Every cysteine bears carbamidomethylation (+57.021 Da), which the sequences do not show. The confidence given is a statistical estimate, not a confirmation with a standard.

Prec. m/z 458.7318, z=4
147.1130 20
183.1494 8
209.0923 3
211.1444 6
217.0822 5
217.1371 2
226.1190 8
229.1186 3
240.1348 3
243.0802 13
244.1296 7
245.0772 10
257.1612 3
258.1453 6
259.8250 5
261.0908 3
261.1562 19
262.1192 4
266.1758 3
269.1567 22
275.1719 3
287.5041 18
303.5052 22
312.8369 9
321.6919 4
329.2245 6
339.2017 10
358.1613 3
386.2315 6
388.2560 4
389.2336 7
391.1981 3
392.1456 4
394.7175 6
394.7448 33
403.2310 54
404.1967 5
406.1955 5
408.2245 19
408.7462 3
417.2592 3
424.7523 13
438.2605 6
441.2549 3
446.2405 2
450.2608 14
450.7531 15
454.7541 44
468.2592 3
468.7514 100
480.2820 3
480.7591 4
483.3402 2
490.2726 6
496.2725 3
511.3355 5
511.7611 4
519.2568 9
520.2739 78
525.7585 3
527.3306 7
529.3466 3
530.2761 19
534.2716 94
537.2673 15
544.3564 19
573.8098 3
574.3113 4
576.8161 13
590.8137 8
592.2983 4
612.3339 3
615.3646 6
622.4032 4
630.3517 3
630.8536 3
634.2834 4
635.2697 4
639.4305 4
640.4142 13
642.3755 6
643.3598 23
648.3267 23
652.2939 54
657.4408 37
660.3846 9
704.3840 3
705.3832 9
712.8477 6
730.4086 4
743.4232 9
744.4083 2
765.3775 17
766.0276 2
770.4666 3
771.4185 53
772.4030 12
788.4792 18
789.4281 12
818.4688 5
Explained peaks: y1 147.1130, y2 261.1562, y3 408.2245, y4 537.2673, y5 652.2939, y6 765.3775, b5 2+ 339.2017, b6 2+ 403.2310, b6 3+ 269.1567, b7 2+ 468.7514, b7 3+ 312.8369, b8 2+ 534.2716, b9 2+ 590.8137, b10 2+ 648.3267, b11 2+ 712.8477, y2-NH3 244.1296, y3-NH3 391.1981, y4-H2O 519.2568, y5-H2O 634.2834, y5-NH3 635.2697, b6-NH3 2+ 394.7175, b8-NH3 2+ 525.7585, a2 266.1758, int. DE-CO 217.0822, int. ID 229.1186, int. DE 245.0772, int. FN 262.1192, int. IDE 358.1613, int. DEF 392.1456
Candidate: RHNLRQMMIDEFNK
Estimated confidence: 99%
Modifications: none; Molecular formula: C77H126N26O22S2; Error: -0.0 ppm; Organism: Homo sapiens; Observed mass: 1830.898 Da; Order taken from the database: R1-R5

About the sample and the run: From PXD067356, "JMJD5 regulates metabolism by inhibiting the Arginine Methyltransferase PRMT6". Species in the dataset: Homo sapiens and Mus musculus. The digesting enzyme was trypsin. Acquired on Orbitrap Fusion Lumos with HCD.